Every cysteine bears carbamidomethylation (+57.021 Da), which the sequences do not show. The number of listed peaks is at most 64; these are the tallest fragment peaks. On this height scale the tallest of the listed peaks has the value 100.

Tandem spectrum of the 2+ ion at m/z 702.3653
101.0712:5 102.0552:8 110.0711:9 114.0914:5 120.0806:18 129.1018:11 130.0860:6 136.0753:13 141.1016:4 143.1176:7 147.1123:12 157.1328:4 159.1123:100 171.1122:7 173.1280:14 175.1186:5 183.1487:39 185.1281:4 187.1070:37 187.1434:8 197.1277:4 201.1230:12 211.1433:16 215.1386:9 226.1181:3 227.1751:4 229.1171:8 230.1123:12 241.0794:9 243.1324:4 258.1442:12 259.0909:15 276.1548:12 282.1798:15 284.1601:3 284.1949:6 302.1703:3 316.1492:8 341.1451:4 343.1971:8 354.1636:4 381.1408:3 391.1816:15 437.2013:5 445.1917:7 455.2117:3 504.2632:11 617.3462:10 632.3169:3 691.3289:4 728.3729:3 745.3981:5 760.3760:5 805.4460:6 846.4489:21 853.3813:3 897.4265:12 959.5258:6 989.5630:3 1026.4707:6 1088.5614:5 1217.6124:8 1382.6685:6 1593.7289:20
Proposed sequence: SVEELTQLLDEK
Probability: 0.99
PTMs: none
Formula: C60H102N14O24
Calculated monoisotopic mass: 1402.7191 Da
Mass error: -2.2 ppm
Bond coverage: 10 of 11
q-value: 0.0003
Measured neutral mass: 1402.716 Da
Fragment ions:
| m/z | ion |
|---|---|
| 101.0712 | imm Q |
| 102.0552 | imm E |
| 129.1018 | y1-H2O |
| 130.0860 | y1-NH3 |
| 147.1123 | y1 |
| 159.1123 | a2 |
| 187.1070 | b2 |
| 187.1434 | int. LT-CO |
| 197.1277 | int. LT-H2O |
| 201.1230 | int. VE-CO |
| 215.1386 | int. LT |
| 227.1751 | int. LL |
| 229.1171 | int. VE |
| 230.1123 | int. TQ |
| 241.0794 | int. EE-H2O |
| 243.1324 | int. EL |
| 258.1442 | y2-H2O |
| 259.0909 | int. EE |
| 276.1548 | y2 |
| 316.1492 | b3 |
| 343.1971 | int. LTQ |
| 391.1816 | y3 |
| 445.1917 | b4 |
| 504.2632 | y4 |
| 617.3462 | y5 |
| 728.3729 | y6-NH3 |
| 745.3981 | y6 |
| 846.4489 | y7 |
| 959.5258 | y8 |
| 1217.6124 | y10 |

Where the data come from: Digested with trypsin. Spectrometer: Q Exactive. Multiply charged fragments may be listed at their singly charged m/z, since the data were charge-deconvoluted.